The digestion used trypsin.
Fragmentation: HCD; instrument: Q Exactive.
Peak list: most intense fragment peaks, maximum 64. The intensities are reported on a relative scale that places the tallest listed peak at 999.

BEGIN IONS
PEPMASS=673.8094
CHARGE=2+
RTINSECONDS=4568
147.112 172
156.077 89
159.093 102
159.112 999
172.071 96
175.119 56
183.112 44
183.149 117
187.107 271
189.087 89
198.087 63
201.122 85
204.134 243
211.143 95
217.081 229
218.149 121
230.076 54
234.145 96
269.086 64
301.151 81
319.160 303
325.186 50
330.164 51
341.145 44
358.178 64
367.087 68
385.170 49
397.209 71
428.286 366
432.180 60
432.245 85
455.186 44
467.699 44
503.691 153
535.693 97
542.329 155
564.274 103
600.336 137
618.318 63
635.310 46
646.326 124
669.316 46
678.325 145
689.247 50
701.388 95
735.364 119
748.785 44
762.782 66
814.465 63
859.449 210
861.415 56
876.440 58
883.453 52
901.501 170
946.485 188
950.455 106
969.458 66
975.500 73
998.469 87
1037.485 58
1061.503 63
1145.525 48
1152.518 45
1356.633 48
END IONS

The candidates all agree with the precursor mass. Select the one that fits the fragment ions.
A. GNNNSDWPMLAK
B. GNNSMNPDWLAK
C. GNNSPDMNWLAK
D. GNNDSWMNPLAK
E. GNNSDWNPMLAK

D, namely GNNDSWMNPLAK.

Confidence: 0.99
Peak annotations: y4 (428.29), y7 (859.45), y8 (946.49), y1 (147.11), y5 (542.33), y2 (218.15), W immonium (159.09), b2 (172.07), y2-NH3 (201.12), b3-NH3 (269.09), y9 (1061.50), internal-NPL (325.19)